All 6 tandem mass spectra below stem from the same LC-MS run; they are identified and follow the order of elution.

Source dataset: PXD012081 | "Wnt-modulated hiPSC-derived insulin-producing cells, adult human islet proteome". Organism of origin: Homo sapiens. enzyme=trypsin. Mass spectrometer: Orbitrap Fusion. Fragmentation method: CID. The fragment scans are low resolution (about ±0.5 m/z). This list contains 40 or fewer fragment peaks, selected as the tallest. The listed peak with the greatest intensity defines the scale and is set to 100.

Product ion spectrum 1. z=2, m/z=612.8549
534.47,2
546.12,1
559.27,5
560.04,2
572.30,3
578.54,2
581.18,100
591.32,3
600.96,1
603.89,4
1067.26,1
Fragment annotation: 534.47 is y3 +GTK[TMT6plex], 603.89 is parent-H2O^2
Peptide: [TMT6plex]-GGSM[Oxidation]LGTK[TMT6plex] [highly likely, 90%]
Neutral mass: 1223.695 Da

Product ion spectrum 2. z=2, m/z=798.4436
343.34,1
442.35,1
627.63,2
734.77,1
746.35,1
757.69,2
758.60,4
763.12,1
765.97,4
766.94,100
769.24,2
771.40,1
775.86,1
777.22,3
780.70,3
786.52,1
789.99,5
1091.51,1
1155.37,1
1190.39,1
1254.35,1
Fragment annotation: no assignments
Peptide: [TMT6plex]-IVGQNSGTSM[Oxidation]K[TMT6plex] [highly likely, 90%]
Neutral mass: 1594.873 Da

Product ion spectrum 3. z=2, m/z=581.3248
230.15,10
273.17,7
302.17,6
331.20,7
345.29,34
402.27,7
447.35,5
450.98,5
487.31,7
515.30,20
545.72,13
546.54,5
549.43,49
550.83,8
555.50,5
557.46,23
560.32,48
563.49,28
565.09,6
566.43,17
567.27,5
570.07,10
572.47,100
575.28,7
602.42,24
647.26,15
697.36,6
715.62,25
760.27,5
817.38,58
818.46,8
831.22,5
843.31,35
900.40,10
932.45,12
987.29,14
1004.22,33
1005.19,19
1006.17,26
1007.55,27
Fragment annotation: 447.35 is y4, 560.32 is y5 +L, 647.26 is y6 +S, 760.27 is y7 +L, 817.38 is y8 +G, 345.29 is b1 +[TMT6plex]-D, 402.27 is b2 +G, 515.30 is b3 +L, 602.42 is b4 +S, 715.62 is b5 +L, 843.31 is b6 +Q, 900.40 is b7 +G, 987.29 is b8 +S, 302.17 is y3-NH3, 697.36 is b5-H2O, 487.31 is a3, 572.47 is parent-H2O^2, 818.46 is y8 iso1
Peptide: [TMT6plex]-DGLSLQGSR [almost certain, 99%]
Neutral mass: 1160.635 Da

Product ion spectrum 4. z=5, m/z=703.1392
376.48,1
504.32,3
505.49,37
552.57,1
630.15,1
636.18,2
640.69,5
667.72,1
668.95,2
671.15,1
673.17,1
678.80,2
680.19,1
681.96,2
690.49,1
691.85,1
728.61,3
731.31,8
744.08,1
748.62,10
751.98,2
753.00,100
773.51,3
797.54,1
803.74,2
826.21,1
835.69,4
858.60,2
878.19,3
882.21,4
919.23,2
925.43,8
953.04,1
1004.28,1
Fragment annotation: 504.32 is y2 +QK[TMT6plex], 753.00 is y10^2, 640.69 is y12^3 +GK[TMT6plex], 858.60 is y17^3, 925.43 is y19^3 +EA, 505.49 is b2 +[TMT6plex]-C[Carbamidomethyl]D
Peptide: [TMT6plex]-C[Carbamidomethyl]DPHEATC[Carbamidomethyl]YDDGK[TMT6plex]TYHVGEQWQK[TMT6plex] [almost certain, 99%]
Neutral mass: 3510.660 Da

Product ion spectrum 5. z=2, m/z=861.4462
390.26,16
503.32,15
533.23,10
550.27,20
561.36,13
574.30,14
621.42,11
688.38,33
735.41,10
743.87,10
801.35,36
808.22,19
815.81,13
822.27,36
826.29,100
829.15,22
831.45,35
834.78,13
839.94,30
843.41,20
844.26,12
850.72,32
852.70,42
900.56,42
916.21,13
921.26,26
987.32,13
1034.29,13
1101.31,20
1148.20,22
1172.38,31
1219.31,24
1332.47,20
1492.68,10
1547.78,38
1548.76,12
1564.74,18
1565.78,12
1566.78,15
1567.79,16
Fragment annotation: 550.27 is y4, 621.42 is y5 +A, 735.41 is y6 +N, 822.27 is y7 +S, 921.26 is y8 +V, 1034.29 is y9 +L, 1219.31 is y11 +AN, 1332.47 is y12 +L, 390.26 is b1 +[TMT6plex]-C[Carbamidomethyl], 503.32 is b2 +L, 574.30 is b3 +A, 688.38 is b4 +N, 801.35 is b5 +L, 900.56 is b6 +V, 987.32 is b7 +S, 1101.31 is b8 +N, 1172.38 is b9 +A, 1547.78 is b12 +PYD, 533.23 is y4-NH3, 852.70 is parent-H2O^2, 1548.76 is b12 iso1
Peptide: [TMT6plex]-C[Carbamidomethyl]LANLVSNAPYDR [almost certain, 99%]
Neutral mass: 1720.878 Da

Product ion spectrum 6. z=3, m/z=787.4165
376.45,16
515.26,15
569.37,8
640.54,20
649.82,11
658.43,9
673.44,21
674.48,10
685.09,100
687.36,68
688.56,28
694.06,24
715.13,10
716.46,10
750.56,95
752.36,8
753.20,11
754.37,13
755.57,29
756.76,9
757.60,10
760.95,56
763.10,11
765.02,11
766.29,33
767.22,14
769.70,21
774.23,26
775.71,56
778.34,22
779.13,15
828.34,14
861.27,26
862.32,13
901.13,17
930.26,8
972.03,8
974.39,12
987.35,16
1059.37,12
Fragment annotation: 687.36 is y4, 774.23 is y5 +S, 861.27 is y6 +S, 974.39 is y7 +I, 658.43 is b9^2, 694.06 is b10^2 +A, 750.56 is b11^2 +I, 828.34 is b13-H2O^2, 862.32 is y6 iso1
Peptide: [TMT6plex]-QQGFNYC[Carbamidomethyl]TSAISSPLTK[TMT6plex] [highly likely, 90%]
Neutral mass: 2359.228 Da